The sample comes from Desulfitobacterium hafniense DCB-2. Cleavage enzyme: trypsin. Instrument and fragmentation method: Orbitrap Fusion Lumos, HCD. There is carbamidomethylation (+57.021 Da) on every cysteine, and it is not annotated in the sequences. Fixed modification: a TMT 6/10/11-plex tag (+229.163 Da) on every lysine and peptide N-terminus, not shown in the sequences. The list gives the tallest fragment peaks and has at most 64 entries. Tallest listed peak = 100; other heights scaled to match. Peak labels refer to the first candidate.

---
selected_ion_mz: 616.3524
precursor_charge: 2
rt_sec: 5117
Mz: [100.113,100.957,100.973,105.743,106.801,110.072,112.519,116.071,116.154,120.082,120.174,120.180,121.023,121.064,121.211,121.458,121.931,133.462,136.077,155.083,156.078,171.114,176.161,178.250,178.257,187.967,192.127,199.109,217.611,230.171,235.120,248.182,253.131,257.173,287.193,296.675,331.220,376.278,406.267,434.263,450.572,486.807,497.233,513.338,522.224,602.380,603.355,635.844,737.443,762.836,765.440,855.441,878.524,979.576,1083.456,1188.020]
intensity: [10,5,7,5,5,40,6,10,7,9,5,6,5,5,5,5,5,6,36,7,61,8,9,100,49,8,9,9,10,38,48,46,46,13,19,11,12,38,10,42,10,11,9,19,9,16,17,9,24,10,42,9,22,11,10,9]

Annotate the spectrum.
y1 at 156.078 | y2 at 253.131 | b1 at 331.220 | b4 at 602.380 | b5 at 765.440 | b6 at 878.524 | b7 at 979.576 | y2-H2O at 235.120 | a5 at 737.443 | immonium H at 110.072 | immonium Y at 136.077 | cleaved tag at 230.171

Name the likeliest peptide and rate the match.
TLTGYLTPH - 99%

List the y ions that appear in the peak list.
y1 and y2.

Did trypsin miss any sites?
Missed sites: 0.